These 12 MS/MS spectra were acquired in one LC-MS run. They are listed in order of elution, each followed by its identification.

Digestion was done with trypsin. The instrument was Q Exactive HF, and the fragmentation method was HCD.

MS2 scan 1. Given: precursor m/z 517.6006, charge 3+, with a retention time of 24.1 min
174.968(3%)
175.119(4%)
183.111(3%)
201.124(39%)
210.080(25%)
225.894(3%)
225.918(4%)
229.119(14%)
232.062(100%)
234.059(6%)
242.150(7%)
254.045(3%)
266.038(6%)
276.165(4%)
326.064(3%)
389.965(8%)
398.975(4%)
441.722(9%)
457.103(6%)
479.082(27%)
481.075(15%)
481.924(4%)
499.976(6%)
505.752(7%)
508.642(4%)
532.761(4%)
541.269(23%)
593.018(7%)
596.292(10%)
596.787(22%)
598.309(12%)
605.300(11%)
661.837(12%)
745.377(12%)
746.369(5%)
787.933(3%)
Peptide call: DLLQAGAHFGHQTR
Confidence: 99%
Alternatives: none in contention
PTMs: none | Calculated monoisotopic mass: 1549.7750 Da | Observed mass: 1549.780 Da
Interpreted peaks:
| m/z | ion |
|---|---|
| 175.119 | y1 |
| 201.124 | a2 |
| 229.119 | b2 |
| 242.150 | internal LQ |
| 276.165 | y2 |
| 441.722 | y7++ |
| 505.752 | b10++ |
| 532.761 | y10-NH3++ |
| 541.269 | y10++ |
| 596.292 | y11-H2O++ |
| 596.787 | y11-NH3++ |
| 605.300 | y11++ |
| 661.837 | y12++ |
| 745.377 | y6 |

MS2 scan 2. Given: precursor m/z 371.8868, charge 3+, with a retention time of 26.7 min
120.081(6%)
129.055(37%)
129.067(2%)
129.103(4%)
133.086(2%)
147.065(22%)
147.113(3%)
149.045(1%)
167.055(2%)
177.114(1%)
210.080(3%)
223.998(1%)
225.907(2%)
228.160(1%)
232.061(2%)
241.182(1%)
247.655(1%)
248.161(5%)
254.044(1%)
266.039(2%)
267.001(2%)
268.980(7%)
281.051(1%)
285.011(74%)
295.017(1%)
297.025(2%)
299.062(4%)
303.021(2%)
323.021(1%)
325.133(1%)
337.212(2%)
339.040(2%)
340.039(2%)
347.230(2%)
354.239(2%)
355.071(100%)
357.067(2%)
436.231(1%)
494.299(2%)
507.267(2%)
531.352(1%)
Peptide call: NAHLAIFVTK
Confidence: 90%
Alternatives: none in contention
PTMs: none | Calculated monoisotopic mass: 1112.6342 Da | Observed mass: 1112.639 Da
Interpreted peaks:
| m/z | ion |
|---|---|
| 120.081 | Imm-F |
| 129.103 | y1-H2O |
| 147.113 | y1 |
| 247.655 | y4++ |
| 248.161 | y2 |
| 347.230 | y3 |
| 436.231 | b4 |
| 494.299 | y4 |
| 507.267 | b5 |

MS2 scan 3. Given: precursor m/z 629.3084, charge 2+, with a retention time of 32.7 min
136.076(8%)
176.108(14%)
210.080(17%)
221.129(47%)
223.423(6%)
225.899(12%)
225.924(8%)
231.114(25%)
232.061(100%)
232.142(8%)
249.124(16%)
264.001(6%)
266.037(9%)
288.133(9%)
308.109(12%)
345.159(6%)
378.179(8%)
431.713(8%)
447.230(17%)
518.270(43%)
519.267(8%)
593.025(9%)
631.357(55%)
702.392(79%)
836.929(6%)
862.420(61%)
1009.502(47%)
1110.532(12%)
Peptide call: FTFC(+57.02)ALANTGR
Confidence: 99%
Alternatives: none in contention
PTMs: carbamidomethylation on C4 | Calculated monoisotopic mass: 1256.5972 Da | Observed mass: 1256.602 Da
Interpreted peaks:
| m/z | ion |
|---|---|
| 221.129 | a2 |
| 231.114 | b2-H2O |
| 232.142 | y2 |
| 249.124 | b2 |
| 308.109 | internal FC(+57.02) |
| 345.159 | internal C(+57.02)AL |
| 378.179 | b3-H2O |
| 431.713 | y8++ |
| 447.230 | y4 |
| 518.270 | y5 |
| 631.357 | y6 |
| 702.392 | y7 |
| 862.420 | y8 |
| 1009.502 | y9 |
| 1110.532 | y10 |

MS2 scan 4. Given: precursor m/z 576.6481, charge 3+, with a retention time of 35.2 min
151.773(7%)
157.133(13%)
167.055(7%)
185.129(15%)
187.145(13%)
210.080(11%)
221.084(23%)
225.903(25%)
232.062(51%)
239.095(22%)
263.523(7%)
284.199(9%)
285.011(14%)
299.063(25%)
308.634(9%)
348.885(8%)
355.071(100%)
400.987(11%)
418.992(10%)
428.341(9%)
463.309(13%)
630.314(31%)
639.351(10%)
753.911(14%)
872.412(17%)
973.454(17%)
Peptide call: LAVALSSITGANPADAEK
Confidence: 90%
Alternatives: none in contention
PTMs: none | Calculated monoisotopic mass: 1726.9101 Da | Observed mass: 1726.922 Da
Interpreted peaks:
| m/z | ion |
|---|---|
| 157.133 | a2 |
| 185.129 | b2 |
| 284.199 | b3 |
| 630.314 | y6 |
| 872.412 | y9 |
| 973.454 | y10 |

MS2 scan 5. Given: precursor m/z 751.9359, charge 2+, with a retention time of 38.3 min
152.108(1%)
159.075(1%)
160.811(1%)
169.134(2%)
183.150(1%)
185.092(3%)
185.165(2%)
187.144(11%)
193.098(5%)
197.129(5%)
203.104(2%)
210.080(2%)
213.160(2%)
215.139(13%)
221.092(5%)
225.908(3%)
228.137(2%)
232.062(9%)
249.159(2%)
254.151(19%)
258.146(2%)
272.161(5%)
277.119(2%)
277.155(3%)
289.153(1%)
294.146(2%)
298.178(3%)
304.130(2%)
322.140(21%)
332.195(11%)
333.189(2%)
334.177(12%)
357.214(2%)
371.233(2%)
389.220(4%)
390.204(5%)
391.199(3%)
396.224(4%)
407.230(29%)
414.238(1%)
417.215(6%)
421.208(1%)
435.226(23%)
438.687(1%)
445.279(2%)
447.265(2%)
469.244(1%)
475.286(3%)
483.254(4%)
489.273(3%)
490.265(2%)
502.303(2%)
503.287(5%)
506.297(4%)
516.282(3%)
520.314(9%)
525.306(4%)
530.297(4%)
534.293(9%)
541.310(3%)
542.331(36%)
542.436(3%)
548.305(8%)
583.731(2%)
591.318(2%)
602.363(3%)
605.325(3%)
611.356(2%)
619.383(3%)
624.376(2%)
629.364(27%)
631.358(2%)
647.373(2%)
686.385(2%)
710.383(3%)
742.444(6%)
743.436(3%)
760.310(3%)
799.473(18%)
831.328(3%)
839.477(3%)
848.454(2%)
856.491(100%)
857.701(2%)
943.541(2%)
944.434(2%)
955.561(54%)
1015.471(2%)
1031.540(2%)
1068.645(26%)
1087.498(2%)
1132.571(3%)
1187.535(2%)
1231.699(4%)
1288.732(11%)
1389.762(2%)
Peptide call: LTGYLVGGISPLGQK
Confidence: 99%
Alternatives: none in contention
PTMs: none | Calculated monoisotopic mass: 1501.8504 Da | Observed mass: 1501.857 Da
Interpreted peaks:
| m/z | ion |
|---|---|
| 159.075 | internal TG |
| 185.092 | internal SP |
| 185.165 | internal LV-CO |
| 187.144 | a2 |
| 193.098 | internal GY-CO |
| 197.129 | b2-H2O |
| 213.160 | internal LV |
| 215.139 | b2 |
| 221.092 | internal GY |
| 228.137 | internal GGI |
| 249.159 | internal YL-CO |
| 254.151 | b3-H2O |
| 258.146 | y2-NH3 |
| 272.161 | b3 |
| 277.155 | internal YL |
| 298.178 | internal ISP |
| 304.130 | internal TGY-H2O |
| 322.140 | internal TGY |
| 332.195 | y3 |
| 334.177 | internal GYL |
| 396.224 | internal PLGQ |
| 407.230 | a4 |
| 417.215 | b4-H2O |
| 435.226 | b4 |
| 445.279 | y4 |
| 520.314 | a5 |
| 525.306 | y5-NH3 |
| 530.297 | b5-H2O |
| 542.331 | y5 |
| 548.305 | b5 |
| 611.356 | y6-H2O |
| 619.383 | a6 |
| 629.364 | y6 |
| 647.373 | b6 |
| 686.385 | b7-H2O |
| 742.444 | y7 |
| 799.473 | y8 |
| 856.491 | y9 |
| 943.541 | b10-H2O |
| 955.561 | y10 |
| 1068.645 | y11 |
| 1231.699 | y12 |
| 1288.732 | y13 |
| 1389.762 | y14 |

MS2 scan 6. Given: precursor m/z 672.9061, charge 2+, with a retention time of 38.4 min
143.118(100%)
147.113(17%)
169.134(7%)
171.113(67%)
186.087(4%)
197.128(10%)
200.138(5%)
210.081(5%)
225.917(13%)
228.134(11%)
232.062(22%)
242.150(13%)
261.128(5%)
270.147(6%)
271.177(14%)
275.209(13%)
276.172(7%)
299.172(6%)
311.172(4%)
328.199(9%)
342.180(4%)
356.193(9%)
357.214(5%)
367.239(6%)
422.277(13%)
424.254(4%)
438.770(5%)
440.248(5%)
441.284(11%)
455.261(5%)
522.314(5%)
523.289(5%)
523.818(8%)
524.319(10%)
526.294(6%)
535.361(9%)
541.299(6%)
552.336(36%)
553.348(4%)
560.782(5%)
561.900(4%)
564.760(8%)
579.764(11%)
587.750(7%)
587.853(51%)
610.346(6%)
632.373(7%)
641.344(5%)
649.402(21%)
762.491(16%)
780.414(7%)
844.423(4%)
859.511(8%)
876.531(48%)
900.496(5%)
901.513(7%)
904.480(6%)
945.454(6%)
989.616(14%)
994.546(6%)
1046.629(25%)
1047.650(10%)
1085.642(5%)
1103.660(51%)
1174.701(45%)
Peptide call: GLAGGLNINLFKK
Confidence: 99%
Alternatives: none in contention
PTMs: none | Calculated monoisotopic mass: 1343.7925 Da | Observed mass: 1343.798 Da
Interpreted peaks:
| m/z | ion |
|---|---|
| 143.118 | a2 |
| 147.113 | y1 |
| 171.113 | b2 |
| 186.087 | internal AGG |
| 200.138 | internal LN-CO |
| 228.134 | internal LN |
| 242.150 | b3 |
| 271.177 | a4 |
| 275.209 | y2 |
| 276.172 | internal FK |
| 299.172 | b4 |
| 328.199 | a5 |
| 342.180 | internal NIN |
| 356.193 | b5 |
| 422.277 | y3 |
| 438.770 | y7++ |
| 455.261 | internal LNIN |
| 523.818 | y9++ |
| 535.361 | y4 |
| 552.336 | y10++ |
| 587.853 | y11++ |
| 632.373 | y5-NH3 |
| 649.402 | y5 |
| 762.491 | y6 |
| 859.511 | y7-NH3 |
| 876.531 | y7 |
| 989.616 | y8 |
| 1046.629 | y9 |
| 1103.660 | y10 |
| 1174.701 | y11 |

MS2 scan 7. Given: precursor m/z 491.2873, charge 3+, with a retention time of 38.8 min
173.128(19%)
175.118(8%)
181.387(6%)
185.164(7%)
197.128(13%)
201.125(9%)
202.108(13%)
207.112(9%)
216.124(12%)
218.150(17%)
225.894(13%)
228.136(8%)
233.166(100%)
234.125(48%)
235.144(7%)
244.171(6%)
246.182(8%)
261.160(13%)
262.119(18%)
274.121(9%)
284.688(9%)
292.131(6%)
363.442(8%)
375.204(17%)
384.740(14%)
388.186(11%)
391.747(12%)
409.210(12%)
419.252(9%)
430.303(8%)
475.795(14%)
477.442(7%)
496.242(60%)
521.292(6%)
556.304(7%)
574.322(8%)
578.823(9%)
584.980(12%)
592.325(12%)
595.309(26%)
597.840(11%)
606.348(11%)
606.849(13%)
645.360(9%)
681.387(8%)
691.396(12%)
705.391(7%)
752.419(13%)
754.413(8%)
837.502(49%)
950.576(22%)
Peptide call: FINFIGNHVALVK
Confidence: 99%
Alternatives: none in contention
PTMs: none | Calculated monoisotopic mass: 1470.8347 Da | Observed mass: 1470.840 Da
Interpreted peaks:
| m/z | ion |
|---|---|
| 233.166 | a2 |
| 246.182 | y2 |
| 261.160 | b2 |
| 375.204 | b3 |
| 419.252 | y8++ |
| 430.303 | y4 |
| 475.795 | y9++ |
| 597.840 | y11-NH3++ |
| 606.348 | y11++ |
| 606.849 | y11++ isotope |
| 837.502 | y8 |
| 950.576 | y9 |

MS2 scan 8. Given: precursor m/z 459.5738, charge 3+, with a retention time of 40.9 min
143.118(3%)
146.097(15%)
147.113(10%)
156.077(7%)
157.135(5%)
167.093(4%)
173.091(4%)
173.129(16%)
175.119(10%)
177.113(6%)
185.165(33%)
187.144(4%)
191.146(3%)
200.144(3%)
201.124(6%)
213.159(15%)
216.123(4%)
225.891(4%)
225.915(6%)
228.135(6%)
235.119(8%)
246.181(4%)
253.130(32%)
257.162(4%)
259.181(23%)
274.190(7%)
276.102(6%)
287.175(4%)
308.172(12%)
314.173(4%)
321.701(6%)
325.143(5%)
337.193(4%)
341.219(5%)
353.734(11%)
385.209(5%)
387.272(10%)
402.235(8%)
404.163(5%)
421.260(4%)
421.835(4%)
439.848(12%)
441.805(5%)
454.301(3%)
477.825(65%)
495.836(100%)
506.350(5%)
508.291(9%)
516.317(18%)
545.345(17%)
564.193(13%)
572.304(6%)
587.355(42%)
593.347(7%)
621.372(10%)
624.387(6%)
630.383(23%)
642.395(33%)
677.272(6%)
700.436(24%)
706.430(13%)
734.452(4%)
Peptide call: GAM(+15.99)QC(+57.02)ILAELVR
Confidence: 99%
Alternatives: none in contention
PTMs: oxidation on M3 and carbamidomethylation on C5 | Calculated monoisotopic mass: 1375.6952 Da | Observed mass: 1375.700 Da
Interpreted peaks:
| m/z | ion |
|---|---|
| 175.119 | y1 |
| 257.162 | y2-NH3 |
| 274.190 | y2 |
| 276.102 | b3 |
| 387.272 | y3 |
| 404.163 | b4 |
| 516.317 | y4 |
| 564.193 | b5 |
| 587.355 | y5 |
| 677.272 | b6 |
| 700.436 | y6 |

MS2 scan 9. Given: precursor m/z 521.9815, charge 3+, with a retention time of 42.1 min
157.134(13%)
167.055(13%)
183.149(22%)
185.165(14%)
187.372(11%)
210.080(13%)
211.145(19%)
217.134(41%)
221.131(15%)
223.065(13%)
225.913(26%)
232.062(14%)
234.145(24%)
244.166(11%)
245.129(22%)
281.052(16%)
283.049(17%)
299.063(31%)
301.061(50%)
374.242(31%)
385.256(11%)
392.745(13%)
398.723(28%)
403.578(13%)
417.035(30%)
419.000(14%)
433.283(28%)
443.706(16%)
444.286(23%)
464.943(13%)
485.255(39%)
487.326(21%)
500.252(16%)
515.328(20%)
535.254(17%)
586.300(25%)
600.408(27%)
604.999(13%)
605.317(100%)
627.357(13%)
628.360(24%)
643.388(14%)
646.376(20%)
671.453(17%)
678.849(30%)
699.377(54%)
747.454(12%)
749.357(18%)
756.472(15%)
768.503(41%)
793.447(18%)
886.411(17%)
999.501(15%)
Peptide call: LTYHLAPPALLGGLK
Confidence: 90%
Alternatives: none in contention
PTMs: none | Calculated monoisotopic mass: 1562.9184 Da | Observed mass: 1562.923 Da
Interpreted peaks:
| m/z | ion |
|---|---|
| 244.166 | y5++ |
| 374.242 | y4 |
| 398.723 | b7++ |
| 433.283 | y9++ |
| 485.255 | internal YHLA |
| 487.326 | y5 |
| 600.408 | y6 |
| 671.453 | y7 |
| 768.503 | y8 |

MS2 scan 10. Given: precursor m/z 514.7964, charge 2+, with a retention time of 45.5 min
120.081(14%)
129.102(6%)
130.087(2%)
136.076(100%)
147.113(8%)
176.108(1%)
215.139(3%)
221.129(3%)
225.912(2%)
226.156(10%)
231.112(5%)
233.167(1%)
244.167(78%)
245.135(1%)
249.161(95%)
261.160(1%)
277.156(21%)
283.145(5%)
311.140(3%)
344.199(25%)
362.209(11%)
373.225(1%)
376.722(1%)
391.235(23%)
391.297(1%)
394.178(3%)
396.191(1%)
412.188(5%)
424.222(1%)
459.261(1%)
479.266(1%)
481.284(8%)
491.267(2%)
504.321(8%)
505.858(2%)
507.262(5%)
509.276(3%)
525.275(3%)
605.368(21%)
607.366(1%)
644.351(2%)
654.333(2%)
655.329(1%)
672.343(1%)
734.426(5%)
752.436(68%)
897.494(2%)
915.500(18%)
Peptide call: LYFTLFPK
Confidence: 99%
Alternatives: none in contention
PTMs: none | Calculated monoisotopic mass: 1027.5743 Da | Observed mass: 1027.578 Da
Interpreted peaks:
| m/z | ion |
|---|---|
| 120.081 | Imm-F |
| 129.102 | y1-H2O |
| 130.087 | y1-NH3 |
| 136.076 | Imm-Y |
| 147.113 | y1 |
| 215.139 | internal TL |
| 226.156 | y2-H2O |
| 233.167 | internal LF-CO |
| 244.167 | y2 |
| 249.161 | a2 |
| 261.160 | internal LF |
| 277.156 | b2 |
| 283.145 | internal YF-CO |
| 311.140 | internal YF |
| 344.199 | internal FTL-H2O |
| 362.209 | internal FTL |
| 373.225 | y3-H2O |
| 376.722 | y6++ |
| 391.235 | y3 |
| 394.178 | internal YFT-H2O |
| 412.188 | internal YFT |
| 424.222 | b3 |
| 459.261 | internal TLFP |
| 504.321 | y4 |
| 507.262 | b4-H2O |
| 509.276 | internal FTLF |
| 525.275 | b4 |
| 605.368 | y5 |
| 734.426 | y6-H2O |
| 752.436 | y6 |
| 897.494 | y7-H2O |
| 915.500 | y7 |

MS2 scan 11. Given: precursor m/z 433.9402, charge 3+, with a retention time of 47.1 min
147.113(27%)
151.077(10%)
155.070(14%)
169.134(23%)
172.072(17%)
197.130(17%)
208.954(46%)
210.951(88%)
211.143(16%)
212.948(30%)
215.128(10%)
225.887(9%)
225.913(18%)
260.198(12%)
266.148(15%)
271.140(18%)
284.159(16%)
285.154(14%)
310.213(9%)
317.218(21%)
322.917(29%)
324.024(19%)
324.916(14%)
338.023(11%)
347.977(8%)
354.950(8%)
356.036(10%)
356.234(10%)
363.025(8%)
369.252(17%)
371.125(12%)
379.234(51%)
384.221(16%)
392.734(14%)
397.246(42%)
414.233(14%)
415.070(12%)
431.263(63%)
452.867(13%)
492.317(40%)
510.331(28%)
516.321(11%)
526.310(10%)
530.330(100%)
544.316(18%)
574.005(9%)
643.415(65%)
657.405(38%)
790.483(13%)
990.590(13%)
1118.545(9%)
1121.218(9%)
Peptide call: IPVSIFLVNGIK
Confidence: 99%
Alternatives: none in contention
PTMs: none | Calculated monoisotopic mass: 1298.7962 Da | Observed mass: 1298.799 Da
Interpreted peaks:
| m/z | ion |
|---|---|
| 147.113 | y1 |
| 169.134 | internal PV-CO |
| 172.072 | internal NG |
| 197.130 | internal PV |
| 211.143 | b2 |
| 260.198 | y2 |
| 266.148 | internal PVS-H2O |
| 271.140 | internal VNG |
| 284.159 | internal PVS |
| 285.154 | internal NGI |
| 310.213 | b3 |
| 317.218 | y3 |
| 369.252 | a4 |
| 379.234 | b4-H2O |
| 384.221 | internal LVNG |
| 397.246 | b4 |
| 414.233 | y4-NH3 |
| 431.263 | y4 |
| 492.317 | b5-H2O |
| 510.331 | b5 |
| 530.330 | y5 |
| 544.316 | internal PVSIF |
| 643.415 | y6 |
| 657.405 | b6 |
| 790.483 | y7 |
| 990.590 | y9 |

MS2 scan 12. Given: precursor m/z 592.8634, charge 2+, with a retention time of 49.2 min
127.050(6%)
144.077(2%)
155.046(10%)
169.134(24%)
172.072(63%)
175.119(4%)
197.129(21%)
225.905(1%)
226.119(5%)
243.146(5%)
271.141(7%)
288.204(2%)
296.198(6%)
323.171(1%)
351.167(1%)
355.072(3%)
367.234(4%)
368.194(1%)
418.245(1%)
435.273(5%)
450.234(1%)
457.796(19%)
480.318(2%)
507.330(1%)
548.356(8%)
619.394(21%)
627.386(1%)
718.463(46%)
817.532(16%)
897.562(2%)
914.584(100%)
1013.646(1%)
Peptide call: GNVPVVALFLR
Confidence: 99%
Alternatives: none in contention
PTMs: none | Calculated monoisotopic mass: 1183.7077 Da | Observed mass: 1183.712 Da
Interpreted peaks:
| m/z | ion |
|---|---|
| 144.077 | a2 |
| 155.046 | b2-NH3 |
| 169.134 | internal VP-CO |
| 172.072 | b2 |
| 175.119 | y1 |
| 197.129 | internal VP |
| 243.146 | a3 |
| 271.141 | b3 |
| 288.204 | y2 |
| 296.198 | internal VPV |
| 351.167 | b4-NH3 |
| 367.234 | internal PVVA |
| 368.194 | b4 |
| 418.245 | y3-NH3 |
| 435.273 | y3 |
| 450.234 | b5-NH3 |
| 457.796 | y8++ |
| 480.318 | internal PVVAL |
| 507.330 | y9++ |
| 548.356 | y4 |
| 619.394 | y5 |
| 627.386 | internal PVVALF |
| 718.463 | y6 |
| 817.532 | y7 |
| 897.562 | y8-NH3 |
| 914.584 | y8 |
| 1013.646 | y9 |